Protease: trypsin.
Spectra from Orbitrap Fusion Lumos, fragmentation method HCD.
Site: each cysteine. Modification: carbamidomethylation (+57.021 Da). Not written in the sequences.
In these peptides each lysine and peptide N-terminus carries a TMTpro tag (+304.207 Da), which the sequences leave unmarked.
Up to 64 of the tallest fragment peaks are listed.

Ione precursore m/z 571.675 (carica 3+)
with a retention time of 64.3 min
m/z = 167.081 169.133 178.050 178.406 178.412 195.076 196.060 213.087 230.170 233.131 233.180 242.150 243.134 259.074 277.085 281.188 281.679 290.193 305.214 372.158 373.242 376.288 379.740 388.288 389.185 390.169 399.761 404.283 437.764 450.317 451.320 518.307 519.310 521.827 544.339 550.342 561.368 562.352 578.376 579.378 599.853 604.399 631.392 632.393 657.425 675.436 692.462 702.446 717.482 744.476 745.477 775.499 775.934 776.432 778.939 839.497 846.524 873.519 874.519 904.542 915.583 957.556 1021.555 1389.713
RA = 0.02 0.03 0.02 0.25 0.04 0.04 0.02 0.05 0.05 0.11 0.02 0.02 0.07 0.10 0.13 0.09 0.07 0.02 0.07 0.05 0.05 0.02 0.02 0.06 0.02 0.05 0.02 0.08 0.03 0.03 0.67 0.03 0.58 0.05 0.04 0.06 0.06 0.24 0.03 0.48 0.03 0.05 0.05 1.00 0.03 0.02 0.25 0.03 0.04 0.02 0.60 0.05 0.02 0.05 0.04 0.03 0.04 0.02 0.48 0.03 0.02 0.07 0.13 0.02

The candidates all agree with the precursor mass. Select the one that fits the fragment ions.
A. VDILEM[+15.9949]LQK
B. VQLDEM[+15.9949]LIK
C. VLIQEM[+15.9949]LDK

The answer is A. Looking at matched b and y ions, we get 11 for A, 2 for B and 2 for C.

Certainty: 0.99
Matched peaks: b3 632.393; y1 451.320; b4 745.477; b2 519.310; y2 579.378; b5 874.519; y3 692.462; y2-NH3 562.352; internal-EM[+15.9949] 277.085; b6 1021.555; internal-EM[+15.9949]-H2O 259.074; b1 404.283; tag ion 305.214; y2-NH3^2+ 281.679; internal-LE 243.134; b6-CH4SO 957.556; prec-CH4SO^3+ 550.342; y2-H2O 561.368; a3 604.399; internal-LEM[+15.9949]-H2O 372.158; internal-LEM[+15.9949] 390.169; y4-CH4SO 775.499; a4 717.482; a5 846.524; y4 839.497; y5-CH4SO 904.542; y3-NH3 675.436; internal-M[+15.9949]LQ 389.185; a1 376.288; y2^2+ 290.193; internal-LQ 242.150